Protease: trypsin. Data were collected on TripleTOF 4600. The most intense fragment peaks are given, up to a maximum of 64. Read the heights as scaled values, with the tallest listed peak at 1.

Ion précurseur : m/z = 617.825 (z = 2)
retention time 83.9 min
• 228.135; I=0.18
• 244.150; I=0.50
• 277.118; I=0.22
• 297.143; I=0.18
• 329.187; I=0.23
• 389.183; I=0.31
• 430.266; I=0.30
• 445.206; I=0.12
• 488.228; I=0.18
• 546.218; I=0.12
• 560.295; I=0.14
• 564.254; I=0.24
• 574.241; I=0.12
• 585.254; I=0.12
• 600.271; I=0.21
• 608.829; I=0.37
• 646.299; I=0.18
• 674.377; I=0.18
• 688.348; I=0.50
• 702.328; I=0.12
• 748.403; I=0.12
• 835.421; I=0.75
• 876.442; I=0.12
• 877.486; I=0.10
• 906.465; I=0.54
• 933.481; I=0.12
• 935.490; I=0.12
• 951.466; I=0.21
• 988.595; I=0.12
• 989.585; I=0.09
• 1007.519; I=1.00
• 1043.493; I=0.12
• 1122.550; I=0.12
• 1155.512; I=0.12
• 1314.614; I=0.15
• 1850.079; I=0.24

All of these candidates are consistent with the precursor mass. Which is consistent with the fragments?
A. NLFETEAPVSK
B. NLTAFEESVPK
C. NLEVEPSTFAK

The peptide is NLTAFEESVPK (B). Looking at matched b and y ions, we get 3 for A, 7 for B and 2 for C.

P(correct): 0.99
Marked peaks:
b2+ 228.135
int. FE 277.118
b3+ 329.187
y4+ 430.266
y6+ 688.348
y7+ 835.421
y8+ 906.465
y9+ 1007.519